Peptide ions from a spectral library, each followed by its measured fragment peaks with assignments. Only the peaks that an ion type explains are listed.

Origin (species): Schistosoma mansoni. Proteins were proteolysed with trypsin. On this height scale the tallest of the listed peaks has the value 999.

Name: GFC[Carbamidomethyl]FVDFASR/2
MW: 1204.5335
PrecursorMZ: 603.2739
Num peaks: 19
112.087 64 imm. R-NH3
120.081 999 imm. F
133.043 637 imm. C(cam)
175.119 559 y1
177.102 445 a2
205.097 140 b2
245.125 100 y2-NH3
262.150 112 y2
298.141 56 y5^2
315.176 140 y3-H2O
316.161 67 y3-NH3
333.187 72 y3
362.170 93 FVD internal
365.127 123 b3
480.256 632 y4
595.282 442 y5
694.350 533 y6
841.420 458 y7
1001.448 180 y8
Assignment confidence: 99%

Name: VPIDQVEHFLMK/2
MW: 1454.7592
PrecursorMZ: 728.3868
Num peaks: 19
101.071 204 imm. Q
102.055 149 imm. E
110.071 653 imm. H
120.081 999 imm. F
129.102 706 y1-H2O
130.086 268 y1-NH3
147.112 481 y1
169.133 343 a2
197.128 385 b2
278.153 153 y2
326.170 257 PID internal
538.308 118 y4
675.360 139 y5
804.407 100 y6
903.469 103 y7
918.465 214 b8
1146.562 290 y9
1259.626 101 y10
1356.702 129 y11
Assignment confidence: 99%